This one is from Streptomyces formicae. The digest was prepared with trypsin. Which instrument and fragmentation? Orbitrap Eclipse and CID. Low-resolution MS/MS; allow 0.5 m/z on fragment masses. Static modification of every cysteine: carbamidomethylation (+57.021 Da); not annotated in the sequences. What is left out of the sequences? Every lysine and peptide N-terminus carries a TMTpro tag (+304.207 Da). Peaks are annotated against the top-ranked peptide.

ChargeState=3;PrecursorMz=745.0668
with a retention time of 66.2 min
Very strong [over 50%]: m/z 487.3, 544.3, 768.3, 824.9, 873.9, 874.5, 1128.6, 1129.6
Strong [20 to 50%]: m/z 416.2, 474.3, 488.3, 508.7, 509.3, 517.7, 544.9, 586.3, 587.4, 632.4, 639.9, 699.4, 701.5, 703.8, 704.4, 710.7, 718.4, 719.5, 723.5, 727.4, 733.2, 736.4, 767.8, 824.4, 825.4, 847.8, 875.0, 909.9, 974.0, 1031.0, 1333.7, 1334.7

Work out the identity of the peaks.
416.2,y3
474.3,b5++
487.3,y4
488.3,y4 M+1
517.7,b6++
586.3,y5
699.4,y6
703.8,b10++
718.4,b3
768.3,b11++
824.9,b12++
873.9,b13++
909.9,b14++
974.0,b15++
1128.6,y10

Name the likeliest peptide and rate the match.
1. HLYTQSAGDEQLVAQLR (99%)

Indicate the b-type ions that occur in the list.
b3, b5, b6, b10, b11, b12, b13, b14 and b15.

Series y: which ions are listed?
y3, y4, y5, y6 and y10.

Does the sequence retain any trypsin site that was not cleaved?
No missed sites.